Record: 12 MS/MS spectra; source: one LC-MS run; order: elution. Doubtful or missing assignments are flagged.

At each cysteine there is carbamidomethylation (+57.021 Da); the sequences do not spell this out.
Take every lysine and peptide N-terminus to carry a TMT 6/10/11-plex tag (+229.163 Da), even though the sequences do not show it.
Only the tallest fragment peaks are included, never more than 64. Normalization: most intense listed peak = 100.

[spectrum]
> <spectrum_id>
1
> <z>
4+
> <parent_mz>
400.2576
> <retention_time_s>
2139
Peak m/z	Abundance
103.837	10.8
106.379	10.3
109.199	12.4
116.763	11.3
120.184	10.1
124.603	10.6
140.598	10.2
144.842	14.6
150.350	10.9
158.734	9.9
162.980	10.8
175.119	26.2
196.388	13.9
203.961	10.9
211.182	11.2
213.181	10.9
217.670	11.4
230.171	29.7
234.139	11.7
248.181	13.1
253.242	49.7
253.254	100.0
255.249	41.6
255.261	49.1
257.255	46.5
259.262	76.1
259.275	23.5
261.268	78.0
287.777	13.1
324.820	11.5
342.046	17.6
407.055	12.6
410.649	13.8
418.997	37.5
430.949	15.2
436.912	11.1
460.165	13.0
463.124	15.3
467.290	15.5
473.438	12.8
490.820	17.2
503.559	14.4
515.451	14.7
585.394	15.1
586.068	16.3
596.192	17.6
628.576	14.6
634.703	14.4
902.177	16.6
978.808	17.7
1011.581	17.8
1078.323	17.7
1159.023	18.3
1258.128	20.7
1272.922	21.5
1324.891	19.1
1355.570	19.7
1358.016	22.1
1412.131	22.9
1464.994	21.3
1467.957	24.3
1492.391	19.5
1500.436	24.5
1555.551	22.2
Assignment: no reliable match

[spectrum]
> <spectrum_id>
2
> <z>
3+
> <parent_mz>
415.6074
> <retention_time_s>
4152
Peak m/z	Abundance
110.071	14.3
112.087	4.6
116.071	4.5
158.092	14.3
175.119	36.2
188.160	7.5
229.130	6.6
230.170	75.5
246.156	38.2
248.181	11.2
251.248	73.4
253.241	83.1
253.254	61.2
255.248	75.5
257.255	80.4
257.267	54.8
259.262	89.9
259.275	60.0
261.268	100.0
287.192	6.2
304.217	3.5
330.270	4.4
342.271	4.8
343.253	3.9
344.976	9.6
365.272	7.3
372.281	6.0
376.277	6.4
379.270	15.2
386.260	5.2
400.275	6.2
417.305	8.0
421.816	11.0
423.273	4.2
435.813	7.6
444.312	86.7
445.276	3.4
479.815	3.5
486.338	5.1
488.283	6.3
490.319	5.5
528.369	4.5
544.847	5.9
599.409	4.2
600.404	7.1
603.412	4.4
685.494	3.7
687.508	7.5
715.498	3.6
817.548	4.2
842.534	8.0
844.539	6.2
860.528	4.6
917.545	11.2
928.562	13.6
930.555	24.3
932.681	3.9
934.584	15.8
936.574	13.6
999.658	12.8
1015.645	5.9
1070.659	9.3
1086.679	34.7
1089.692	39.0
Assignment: GIKLEAR
ID confidence: 90%
Fragment matches:
- 112.087: Imm-R-NH3
- 158.092: y1-NH3
- 175.119: y1
- 229.130: y2-NH3
- 230.170: whole tag
- 246.156: y2
- 287.192: b1
- 372.281: a2
- 379.270: b3++
- 400.275: b2
- 423.273: y5++
- 435.813: b4++
- 479.815: y6++
- 488.283: y4
- 999.658: b5

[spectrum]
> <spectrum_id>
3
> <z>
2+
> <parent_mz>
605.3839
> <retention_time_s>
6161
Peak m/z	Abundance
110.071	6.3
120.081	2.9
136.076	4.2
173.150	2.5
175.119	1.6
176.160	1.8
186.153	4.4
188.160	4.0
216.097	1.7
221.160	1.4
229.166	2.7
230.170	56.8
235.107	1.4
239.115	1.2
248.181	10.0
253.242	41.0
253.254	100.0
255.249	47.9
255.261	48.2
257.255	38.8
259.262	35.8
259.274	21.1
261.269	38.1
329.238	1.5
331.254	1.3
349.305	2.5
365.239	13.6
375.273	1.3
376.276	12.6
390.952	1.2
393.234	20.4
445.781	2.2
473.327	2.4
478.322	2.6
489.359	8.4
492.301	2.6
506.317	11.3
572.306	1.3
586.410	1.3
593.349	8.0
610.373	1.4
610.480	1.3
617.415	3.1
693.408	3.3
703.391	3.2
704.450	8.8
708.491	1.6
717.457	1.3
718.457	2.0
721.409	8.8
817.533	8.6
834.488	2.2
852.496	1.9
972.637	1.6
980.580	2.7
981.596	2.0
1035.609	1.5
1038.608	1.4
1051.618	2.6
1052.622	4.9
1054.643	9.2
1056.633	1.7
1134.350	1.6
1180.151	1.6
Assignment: no peptide assigned

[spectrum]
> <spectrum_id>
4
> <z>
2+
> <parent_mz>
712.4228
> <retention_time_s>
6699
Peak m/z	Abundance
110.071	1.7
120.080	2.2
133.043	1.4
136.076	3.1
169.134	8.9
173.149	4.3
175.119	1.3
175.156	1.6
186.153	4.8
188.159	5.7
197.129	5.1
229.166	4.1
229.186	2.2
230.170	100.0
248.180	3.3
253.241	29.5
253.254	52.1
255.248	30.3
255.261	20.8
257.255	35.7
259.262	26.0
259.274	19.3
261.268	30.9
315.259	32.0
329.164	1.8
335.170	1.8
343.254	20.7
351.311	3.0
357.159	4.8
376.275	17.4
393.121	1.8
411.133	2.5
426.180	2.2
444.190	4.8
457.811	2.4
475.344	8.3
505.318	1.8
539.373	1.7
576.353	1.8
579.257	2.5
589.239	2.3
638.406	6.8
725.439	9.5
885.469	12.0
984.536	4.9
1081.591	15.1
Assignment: IPVCSYVK
ID confidence: 98%
Fragment matches:
- 133.043: Imm-C(cam)
- 136.076: Imm-Y
- 230.170: whole tag
- 315.259: a1
- 343.254: b1
- 357.159: PVC internal
- 376.275: y1
- 393.121: CSY-H2O internal
- 411.133: CSY internal
- 444.190: PVCS internal
- 475.344: y2
- 539.373: b3
- 638.406: y3
- 725.439: y4
- 885.469: y5
- 984.536: y6
- 1081.591: y7

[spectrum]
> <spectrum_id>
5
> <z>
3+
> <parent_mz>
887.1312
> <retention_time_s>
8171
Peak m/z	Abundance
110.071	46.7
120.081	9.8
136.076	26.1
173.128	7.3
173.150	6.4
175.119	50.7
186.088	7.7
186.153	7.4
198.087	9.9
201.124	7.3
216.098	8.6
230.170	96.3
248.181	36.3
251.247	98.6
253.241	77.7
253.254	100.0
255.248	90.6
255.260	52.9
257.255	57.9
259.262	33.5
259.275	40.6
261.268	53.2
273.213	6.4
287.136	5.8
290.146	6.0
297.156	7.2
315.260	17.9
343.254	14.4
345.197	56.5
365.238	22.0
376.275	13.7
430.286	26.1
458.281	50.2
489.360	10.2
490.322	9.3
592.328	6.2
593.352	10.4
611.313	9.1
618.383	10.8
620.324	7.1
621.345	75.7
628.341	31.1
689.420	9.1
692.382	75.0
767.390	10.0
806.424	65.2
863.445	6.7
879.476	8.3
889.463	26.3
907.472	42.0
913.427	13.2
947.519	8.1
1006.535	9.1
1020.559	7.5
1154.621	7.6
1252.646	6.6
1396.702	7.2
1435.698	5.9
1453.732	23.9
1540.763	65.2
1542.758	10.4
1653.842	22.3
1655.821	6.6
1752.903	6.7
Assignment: unidentified

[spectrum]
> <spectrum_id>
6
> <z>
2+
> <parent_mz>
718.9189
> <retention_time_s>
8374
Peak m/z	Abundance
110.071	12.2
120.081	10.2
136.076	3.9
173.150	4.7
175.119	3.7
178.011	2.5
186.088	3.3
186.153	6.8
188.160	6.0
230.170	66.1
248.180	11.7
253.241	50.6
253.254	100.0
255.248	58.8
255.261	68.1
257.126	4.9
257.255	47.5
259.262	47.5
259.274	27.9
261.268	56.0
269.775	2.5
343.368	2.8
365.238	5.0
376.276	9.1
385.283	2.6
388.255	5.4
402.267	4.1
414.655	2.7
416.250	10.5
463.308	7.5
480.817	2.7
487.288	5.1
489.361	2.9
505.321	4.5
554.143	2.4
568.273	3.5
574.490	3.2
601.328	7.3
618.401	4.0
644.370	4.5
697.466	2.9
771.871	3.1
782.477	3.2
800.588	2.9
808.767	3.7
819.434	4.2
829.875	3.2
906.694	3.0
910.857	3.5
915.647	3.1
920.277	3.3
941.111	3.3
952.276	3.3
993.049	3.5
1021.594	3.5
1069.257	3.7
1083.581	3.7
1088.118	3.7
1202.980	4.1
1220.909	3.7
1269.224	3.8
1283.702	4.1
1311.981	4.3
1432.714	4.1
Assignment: WANAFLEK
ID confidence: 65%
Fragment matches:
- 120.081: Imm-F
- 230.170: whole tag
- 376.276: y1
- 388.255: a1
- 416.250: b1
- 487.288: b2
- 505.321: y2
- 601.328: b3
- 618.401: y3
- 819.434: b5
- 1021.594: y7

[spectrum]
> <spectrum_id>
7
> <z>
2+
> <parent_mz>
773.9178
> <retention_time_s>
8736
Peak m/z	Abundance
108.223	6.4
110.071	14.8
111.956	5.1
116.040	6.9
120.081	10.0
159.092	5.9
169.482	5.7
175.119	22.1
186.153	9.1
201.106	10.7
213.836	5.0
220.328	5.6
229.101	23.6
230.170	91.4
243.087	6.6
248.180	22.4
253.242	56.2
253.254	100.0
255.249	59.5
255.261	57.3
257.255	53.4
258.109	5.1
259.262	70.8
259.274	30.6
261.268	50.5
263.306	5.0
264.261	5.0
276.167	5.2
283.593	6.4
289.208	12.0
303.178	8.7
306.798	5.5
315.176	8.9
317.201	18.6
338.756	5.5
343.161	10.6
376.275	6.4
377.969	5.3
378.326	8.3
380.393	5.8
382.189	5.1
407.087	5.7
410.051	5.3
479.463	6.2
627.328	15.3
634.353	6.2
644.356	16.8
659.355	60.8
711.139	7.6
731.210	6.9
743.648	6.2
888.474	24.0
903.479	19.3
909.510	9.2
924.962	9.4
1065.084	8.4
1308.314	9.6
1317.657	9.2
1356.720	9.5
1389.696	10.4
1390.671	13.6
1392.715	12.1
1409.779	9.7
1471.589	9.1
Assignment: SINDIMPMIGAR
ID confidence: 65%
Fragment matches:
- 175.119: y1
- 230.170: whole tag
- 289.208: a1
- 303.178: y3
- 317.201: b1
- 627.328: y6-NH3
- 644.356: y6
- 659.355: b4
- 888.474: y8
- 903.479: b6

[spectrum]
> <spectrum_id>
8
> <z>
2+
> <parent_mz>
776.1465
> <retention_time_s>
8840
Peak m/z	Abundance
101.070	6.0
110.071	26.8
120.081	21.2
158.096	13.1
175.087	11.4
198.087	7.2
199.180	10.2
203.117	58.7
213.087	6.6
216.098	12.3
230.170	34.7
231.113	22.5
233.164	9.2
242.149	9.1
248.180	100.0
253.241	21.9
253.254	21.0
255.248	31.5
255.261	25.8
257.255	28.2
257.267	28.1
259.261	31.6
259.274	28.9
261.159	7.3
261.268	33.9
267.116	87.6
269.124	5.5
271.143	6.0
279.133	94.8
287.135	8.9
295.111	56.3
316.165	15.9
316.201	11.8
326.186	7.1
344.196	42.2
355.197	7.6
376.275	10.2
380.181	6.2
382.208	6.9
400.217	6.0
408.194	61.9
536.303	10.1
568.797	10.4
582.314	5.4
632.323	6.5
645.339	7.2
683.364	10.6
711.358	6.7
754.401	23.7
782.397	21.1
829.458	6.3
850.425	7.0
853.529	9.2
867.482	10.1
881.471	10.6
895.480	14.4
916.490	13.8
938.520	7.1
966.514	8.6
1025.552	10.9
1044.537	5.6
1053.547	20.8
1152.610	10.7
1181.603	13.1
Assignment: none found

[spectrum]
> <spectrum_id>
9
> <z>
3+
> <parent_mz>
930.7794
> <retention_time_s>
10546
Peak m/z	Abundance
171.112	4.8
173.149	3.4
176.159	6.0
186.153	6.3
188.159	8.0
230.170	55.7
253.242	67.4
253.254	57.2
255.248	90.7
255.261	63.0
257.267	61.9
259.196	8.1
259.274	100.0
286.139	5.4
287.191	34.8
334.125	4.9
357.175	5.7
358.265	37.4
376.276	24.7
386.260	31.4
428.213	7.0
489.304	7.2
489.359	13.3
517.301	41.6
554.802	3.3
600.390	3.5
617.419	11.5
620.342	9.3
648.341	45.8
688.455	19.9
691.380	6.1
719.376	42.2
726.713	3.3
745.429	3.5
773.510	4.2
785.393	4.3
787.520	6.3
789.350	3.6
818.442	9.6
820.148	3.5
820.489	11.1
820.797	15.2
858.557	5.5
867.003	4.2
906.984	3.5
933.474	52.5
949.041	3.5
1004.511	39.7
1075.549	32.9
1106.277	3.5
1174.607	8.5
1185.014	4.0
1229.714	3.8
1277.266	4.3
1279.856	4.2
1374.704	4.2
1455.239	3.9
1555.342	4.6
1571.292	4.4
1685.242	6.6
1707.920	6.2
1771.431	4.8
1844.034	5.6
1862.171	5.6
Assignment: none found

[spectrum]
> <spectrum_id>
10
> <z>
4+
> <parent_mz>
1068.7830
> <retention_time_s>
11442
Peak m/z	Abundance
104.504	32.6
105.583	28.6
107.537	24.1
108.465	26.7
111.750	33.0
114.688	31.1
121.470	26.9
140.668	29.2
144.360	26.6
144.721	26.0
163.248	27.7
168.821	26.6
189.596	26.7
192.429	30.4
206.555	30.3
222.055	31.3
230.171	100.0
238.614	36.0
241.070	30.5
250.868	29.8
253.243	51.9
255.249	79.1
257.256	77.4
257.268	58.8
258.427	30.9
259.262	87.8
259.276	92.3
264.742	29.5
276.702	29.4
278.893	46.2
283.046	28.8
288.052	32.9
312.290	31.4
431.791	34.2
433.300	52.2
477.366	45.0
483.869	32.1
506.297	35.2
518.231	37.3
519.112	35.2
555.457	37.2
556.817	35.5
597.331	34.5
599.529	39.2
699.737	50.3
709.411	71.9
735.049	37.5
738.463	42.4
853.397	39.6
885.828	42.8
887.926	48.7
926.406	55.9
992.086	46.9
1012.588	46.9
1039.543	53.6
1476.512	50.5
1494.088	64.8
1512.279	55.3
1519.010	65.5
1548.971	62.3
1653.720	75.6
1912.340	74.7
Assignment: unassigned

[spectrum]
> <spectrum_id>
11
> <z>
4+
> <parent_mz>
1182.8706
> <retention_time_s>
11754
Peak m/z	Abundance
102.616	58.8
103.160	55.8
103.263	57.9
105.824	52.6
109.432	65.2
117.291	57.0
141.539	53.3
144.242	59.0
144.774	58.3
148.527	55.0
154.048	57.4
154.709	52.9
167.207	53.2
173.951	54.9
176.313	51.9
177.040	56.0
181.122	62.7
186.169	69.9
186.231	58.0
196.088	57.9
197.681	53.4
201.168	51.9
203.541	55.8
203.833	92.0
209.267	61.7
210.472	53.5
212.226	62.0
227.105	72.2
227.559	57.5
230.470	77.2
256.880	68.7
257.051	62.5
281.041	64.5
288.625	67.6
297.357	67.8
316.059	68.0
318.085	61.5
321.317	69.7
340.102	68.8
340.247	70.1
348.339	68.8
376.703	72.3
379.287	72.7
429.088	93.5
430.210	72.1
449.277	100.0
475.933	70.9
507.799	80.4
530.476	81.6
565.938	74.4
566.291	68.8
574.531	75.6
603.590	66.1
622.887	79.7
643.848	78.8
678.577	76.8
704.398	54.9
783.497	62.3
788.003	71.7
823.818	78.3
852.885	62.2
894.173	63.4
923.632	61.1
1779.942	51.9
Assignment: no peptide assigned

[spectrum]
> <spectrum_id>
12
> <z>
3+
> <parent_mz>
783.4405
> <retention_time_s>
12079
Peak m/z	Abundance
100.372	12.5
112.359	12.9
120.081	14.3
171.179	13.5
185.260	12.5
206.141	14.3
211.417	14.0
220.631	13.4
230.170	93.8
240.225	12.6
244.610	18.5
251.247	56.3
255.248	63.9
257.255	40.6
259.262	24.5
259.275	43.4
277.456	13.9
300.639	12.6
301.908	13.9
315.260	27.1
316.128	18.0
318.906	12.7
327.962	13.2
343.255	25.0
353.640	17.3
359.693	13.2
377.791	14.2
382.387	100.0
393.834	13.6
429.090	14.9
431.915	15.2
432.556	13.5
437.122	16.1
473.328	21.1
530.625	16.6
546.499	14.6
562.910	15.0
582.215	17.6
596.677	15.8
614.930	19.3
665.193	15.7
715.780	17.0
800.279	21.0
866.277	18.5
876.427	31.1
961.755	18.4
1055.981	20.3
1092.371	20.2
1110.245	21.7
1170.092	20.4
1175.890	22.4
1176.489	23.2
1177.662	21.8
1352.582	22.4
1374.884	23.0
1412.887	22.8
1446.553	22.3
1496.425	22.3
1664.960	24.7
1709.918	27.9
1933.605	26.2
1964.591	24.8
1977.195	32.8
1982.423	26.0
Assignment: no peptide assigned

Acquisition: Taxonomy: Mytilus galloprovincialis. Conditions of this sample: material: oocytes; multiplexed conditions: seawater control, DMSO 1.5 M, ethylene glycol 1.5 M, each cryoprotectant with flash freezing or monitored slow freezing; fraction: 7. Protease: trypsin. Recorded on LTQ Orbitrap Elite.